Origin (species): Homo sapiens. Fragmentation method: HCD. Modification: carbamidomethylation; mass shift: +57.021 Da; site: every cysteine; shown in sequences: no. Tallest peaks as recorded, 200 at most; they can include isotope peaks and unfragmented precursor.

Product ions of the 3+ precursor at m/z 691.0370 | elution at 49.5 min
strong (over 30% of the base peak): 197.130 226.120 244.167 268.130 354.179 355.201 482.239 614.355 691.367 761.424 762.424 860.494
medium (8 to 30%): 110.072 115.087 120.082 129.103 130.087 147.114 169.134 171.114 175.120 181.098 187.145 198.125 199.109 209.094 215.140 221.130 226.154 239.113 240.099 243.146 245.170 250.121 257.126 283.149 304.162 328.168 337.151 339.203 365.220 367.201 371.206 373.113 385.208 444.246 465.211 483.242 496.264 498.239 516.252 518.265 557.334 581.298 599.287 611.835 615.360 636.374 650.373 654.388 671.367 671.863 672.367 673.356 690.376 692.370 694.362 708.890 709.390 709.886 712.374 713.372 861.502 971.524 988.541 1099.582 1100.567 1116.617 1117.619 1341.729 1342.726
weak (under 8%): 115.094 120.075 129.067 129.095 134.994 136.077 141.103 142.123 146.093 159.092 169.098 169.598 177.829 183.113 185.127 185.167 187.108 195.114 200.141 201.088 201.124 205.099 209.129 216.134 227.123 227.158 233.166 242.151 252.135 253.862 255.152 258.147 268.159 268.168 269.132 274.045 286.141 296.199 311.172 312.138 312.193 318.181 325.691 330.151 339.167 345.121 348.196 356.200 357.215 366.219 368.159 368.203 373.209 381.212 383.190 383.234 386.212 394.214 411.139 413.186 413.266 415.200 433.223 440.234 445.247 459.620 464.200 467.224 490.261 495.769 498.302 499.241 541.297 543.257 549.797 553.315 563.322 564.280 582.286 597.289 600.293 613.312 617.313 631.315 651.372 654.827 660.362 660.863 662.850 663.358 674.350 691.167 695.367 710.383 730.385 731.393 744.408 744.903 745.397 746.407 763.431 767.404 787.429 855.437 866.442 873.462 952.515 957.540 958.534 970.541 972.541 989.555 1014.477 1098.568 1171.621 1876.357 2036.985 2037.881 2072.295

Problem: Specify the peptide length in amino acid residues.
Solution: Residues: 19.

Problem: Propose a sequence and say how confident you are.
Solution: ITMPTSVPQQQVFGLAEPK
Assignment confidence: 0.99

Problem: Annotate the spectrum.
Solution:
y1: 147.114
y2: 244.167
y3: 373.209
y3²⁺: 187.108
y4: 444.246
y5: 557.334
y6: 614.355
y7: 761.424
y7²⁺: 381.212
y8: 860.494
y10: 1116.617
y12: 1341.729
y12²⁺: 671.367
b2: 215.140
b6: 631.315
b7: 730.385
y1-H2O: 129.103
y1-NH3: 130.087
y3-H2O: 355.201
y9-H2O: 970.541
y9-NH3: 971.524
y10-NH3: 1099.582
y12-NH3²⁺: 662.850
b2-H2O: 197.130
b3-H2O: 328.168
b6-H2O: 613.312
b7-H2O: 712.374
a2: 187.145
internal GL: 171.114
internal PT-H2O: 181.098
internal PQ-CO: 198.125
internal PT: 199.109
internal AE: 201.088
internal FG: 205.099
internal PQ: 226.120
internal GLA: 242.151
internal QQ: 257.126
internal PTS-H2O: 268.130
internal PTS: 286.141
internal TMP-H2O: 312.138
internal FGL: 318.181
internal TMP: 330.151
internal PQQ: 354.179
internal PTSV: 385.208
internal PQQQ: 482.239
F immonium: 120.082
internal PQ 13C: 227.123
y2 13C: 245.170
internal PTS-H2O 13C: 269.132
y3-H2O 13C: 356.200
internal PTSV 13C: 386.212
y4 13C: 445.247
internal PQQQ 13C: 483.242
y6 13C: 615.360
y12-NH3²⁺ 13C: 663.358
y12²⁺ 13C: 671.863
y12²⁺ 13C2: 672.367
b7-H2O 13C: 713.372
y7 13C: 762.424
y7 13C2: 763.431
y8 13C: 861.502
y10 13C: 1117.619
y12 13C: 1342.726